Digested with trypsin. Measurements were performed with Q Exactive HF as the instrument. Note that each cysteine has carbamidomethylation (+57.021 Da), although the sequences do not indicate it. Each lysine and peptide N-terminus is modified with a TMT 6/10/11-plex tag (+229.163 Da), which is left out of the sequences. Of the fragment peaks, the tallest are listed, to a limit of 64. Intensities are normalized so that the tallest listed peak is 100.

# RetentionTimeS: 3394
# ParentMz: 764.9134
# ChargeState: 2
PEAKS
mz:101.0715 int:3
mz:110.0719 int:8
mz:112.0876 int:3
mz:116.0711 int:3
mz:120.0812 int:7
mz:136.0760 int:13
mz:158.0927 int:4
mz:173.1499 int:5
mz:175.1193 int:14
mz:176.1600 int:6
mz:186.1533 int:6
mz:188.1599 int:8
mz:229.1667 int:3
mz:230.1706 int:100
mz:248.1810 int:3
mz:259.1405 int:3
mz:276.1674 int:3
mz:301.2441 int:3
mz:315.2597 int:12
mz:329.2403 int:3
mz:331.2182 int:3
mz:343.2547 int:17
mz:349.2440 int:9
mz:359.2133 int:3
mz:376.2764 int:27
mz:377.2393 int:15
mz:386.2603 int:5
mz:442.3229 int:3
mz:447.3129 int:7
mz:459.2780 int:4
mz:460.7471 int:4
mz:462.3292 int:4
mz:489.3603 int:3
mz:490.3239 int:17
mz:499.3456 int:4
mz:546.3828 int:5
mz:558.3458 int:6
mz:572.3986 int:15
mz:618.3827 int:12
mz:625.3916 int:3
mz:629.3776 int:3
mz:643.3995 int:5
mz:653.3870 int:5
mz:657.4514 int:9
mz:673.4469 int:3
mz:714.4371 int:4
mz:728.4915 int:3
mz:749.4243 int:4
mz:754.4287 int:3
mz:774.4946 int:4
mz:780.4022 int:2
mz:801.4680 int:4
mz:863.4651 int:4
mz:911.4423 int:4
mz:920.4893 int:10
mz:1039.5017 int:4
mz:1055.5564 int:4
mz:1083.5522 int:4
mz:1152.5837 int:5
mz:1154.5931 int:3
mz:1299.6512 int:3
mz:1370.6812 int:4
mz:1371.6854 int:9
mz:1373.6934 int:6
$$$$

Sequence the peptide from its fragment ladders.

The neutral mass is 1527.812 Da for the 2+ precursor at m/z 764.9134.

y ions in order from the C-terminus, measured from water plus a proton (19.018):
y1 175.1193: +156.1015 = R
y2 276.1674: +101.0481 = T
y 780.4022: +504.2348 = an unassigned stretch
y 911.4423: +131.0401 = M
y 1039.5017: +128.0594 = Q
y 1152.5837: +113.0820 = L/I
Remainder from the last y ion to MH+: 376.24 = F with the terminal +229.16

b-ion series, N-terminus onward, starting at 1.007 (a proton):
b1 377.2393: +376.2320 = F with the terminal +229.16
b2 490.3239: +113.0846 = L/I
b3 618.3827: +128.0588 = Q
b4 749.4243: +131.0416 = M
b5 863.4651: +114.0408 = N
b6 920.4893: +57.0242 = G
b7 1083.5522: +163.0629 = Y
b8 1154.5931: +71.0409 = A
End of the b ladder to MH+ - H2O: 356.22 = an unassigned stretch

Given the precursor mass, the b ion at 1154.5931 and the y ion at 276.1674 break bonds that are 99.07 apart: V

Assigned peptide FLQMNGYAVTR, theoretical mass 1527.807 Da. The masses do not tell L from I, so that choice is not read from the ladders.

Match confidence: 99%
Identified fragments:
imm Q: 101.0715
imm R-NH3: 112.0876
imm F: 120.0812
imm Y: 136.0760
y1-NH3: 158.0927
y1: 175.1193
cleaved tag: 230.1706
y2-NH3: 259.1405
y2: 276.1674
a1: 349.2440
b1: 377.2393
a2: 462.3292
b2: 490.3239
b3: 618.3827
b4: 749.4243
y7: 780.4022
b5: 863.4651
y8: 911.4423
b6: 920.4893
y9: 1039.5017
a7: 1055.5564
b7: 1083.5522
y10: 1152.5837
b8: 1154.5931
Another precursor seems to contribute: IFYTTTPVK (2+), giving y1 376.2764, y3 572.3986, b3 653.3870, y4 673.4469, y5 774.4946